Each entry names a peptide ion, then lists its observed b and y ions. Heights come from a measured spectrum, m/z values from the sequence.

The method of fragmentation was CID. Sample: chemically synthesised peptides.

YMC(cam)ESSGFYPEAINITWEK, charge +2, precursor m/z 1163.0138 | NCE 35
462.235 2 y3
563.282 8 y4
584.184 2 b4
671.216 1 b5
676.366 2 y5
790.409 17 y6
903.493 7 y7
962.338 11 b8
974.531 7 y8
1015.962 5 y17++
1103.573 2 y9
1125.402 29 b9
1200.626 100 y10
1351.497 3 b11
1363.689 50 y11
1422.534 4 b12
1510.758 9 y12
1535.618 11 b13
1567.779 15 y13
1649.661 2 b14
1654.811 9 y14
1741.843 6 y15
1762.745 9 b15
1863.793 3 b16
1870.886 2 y16

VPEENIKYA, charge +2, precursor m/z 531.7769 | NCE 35
197.128 4 b2
253.118 21 y2
326.171 2 b3
381.213 9 y3
433.716 2 y7++
455.214 2 b4
482.243 100 y8++
487.253 18 b8++
494.297 3 y4
569.257 2 b5
608.340 4 y5
682.341 12 b6
737.383 5 y6
810.436 30 b7
866.425 12 y7
963.478 7 y8

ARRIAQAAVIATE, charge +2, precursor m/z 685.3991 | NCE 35
228.146 3 b2
249.108 9 y2
320.145 3 y3
348.717 5 b6++
384.247 16 b3
419.754 37 b8++
433.229 4 y4
469.288 79 b9++
497.331 5 b4
525.830 100 b10++
532.298 3 y5
561.349 60 b11++
568.368 9 b5
571.830 4 y11++
603.335 42 y6
611.873 50 b12++
649.881 9 y12++
696.426 3 b6
767.464 4 b7
802.430 1 y8
838.501 5 b8
873.468 5 y9
937.569 9 b9
1050.653 5 b10
1121.690 6 b11
1142.653 9 y11

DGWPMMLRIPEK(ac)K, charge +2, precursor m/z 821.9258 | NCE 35
317.218 13 y2
359.135 3 b3
446.261 1 y3
456.188 2 b4
528.815 1 y8++
543.314 22 y4
587.228 1 b5
642.862 100 y10++
656.398 8 y5
718.269 3 b6
735.902 8 y11++
748.873 3 b12++
764.412 57 y12++
812.499 26 y6
925.583 11 y7
987.454 12 b8
1056.623 6 y8
1100.538 31 b9
1187.664 5 y9
1284.717 26 y10
1326.633 20 b11
1496.739 7 b12

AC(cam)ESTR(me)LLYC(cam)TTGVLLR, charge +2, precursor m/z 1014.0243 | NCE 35
361.118 4 b3
401.287 6 y3
448.150 2 b4
460.255 2 y8++
473.245 5 b8++
500.355 2 y4
541.787 3 y9++
549.197 1 b5
554.776 7 b9++
557.377 11 y5
598.329 3 y10++
654.871 12 y11++
658.425 16 y6
685.316 1 b11++
719.314 16 b6
739.929 9 y12++
759.472 12 y7
764.350 3 b13++
790.453 15 y13++
813.884 12 b14++
832.398 6 b7
833.969 100 y14++
870.426 3 b15++
898.490 24 y15++
919.503 43 y8
926.968 8 b16++
945.482 19 b8
978.506 12 y16++
1082.566 97 y9
1108.546 24 b9
1195.650 60 y10
1268.576 10 b10
1308.734 85 y11
1369.624 8 b11
1470.672 6 b12
1478.851 2 y12
1527.693 13 b13
1626.761 12 b14
1739.845 10 b15
1852.930 24 b16

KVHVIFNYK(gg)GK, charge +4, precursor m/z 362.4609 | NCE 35
114.589 6 b2++
147.113 3 y1
183.118 2 b3++
203.783 1 y4+++
204.134 66 y2
223.640 2 y3++
228.171 2 b2
232.653 2 b4++
280.169 4 b7+++
289.195 8 b5++
305.171 5 y4++
328.515 3 y7+++
334.524 11 b8+++
365.230 1 b3
407.224 3 y9+++
415.236 100 b9+++
419.750 31 b7++
434.244 5 b10+++
435.727 89 y6++
446.272 35 y3
464.298 49 b4
492.269 7 y7++
501.282 23 b8++
541.803 1 y8++
577.382 3 b5
609.336 3 y4
610.333 2 y9++
723.378 1 y5
724.450 2 b6